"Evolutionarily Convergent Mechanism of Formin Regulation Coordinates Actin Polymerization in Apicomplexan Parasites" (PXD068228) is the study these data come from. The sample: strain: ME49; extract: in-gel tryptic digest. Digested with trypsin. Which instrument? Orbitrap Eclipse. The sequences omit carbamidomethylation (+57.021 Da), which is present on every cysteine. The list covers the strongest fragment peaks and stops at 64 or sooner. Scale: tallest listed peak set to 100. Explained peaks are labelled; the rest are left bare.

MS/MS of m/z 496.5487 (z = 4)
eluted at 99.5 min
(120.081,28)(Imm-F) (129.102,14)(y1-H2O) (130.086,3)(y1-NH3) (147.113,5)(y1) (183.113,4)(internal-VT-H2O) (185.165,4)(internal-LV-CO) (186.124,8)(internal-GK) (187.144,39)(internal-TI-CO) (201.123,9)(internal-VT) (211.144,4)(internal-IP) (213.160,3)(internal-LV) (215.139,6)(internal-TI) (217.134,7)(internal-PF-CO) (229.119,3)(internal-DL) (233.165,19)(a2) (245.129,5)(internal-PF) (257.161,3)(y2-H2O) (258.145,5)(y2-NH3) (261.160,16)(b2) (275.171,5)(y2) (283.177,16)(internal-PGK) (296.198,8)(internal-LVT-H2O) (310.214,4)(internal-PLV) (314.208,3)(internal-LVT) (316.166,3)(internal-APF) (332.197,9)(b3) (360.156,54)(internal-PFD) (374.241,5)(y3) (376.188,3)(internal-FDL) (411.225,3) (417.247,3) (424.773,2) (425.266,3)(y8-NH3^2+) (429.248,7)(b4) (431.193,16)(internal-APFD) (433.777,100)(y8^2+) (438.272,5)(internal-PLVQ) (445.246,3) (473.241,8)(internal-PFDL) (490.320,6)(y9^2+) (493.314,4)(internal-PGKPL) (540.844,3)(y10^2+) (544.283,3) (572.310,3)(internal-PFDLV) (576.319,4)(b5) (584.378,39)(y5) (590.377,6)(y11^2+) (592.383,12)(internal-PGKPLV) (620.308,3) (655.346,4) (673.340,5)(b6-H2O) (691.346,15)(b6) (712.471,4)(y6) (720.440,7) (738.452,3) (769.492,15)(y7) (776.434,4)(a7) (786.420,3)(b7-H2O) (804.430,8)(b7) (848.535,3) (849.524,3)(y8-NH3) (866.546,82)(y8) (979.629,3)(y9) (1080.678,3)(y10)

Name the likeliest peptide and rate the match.
FLAPFDLVTIPGKPLVQK
Probability: 0.99
Other candidates: none found

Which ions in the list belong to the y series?
y1, y2, y3, y5, y6, y7, y8, y9, y10 and y11.

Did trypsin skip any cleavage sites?
No missed cleavages.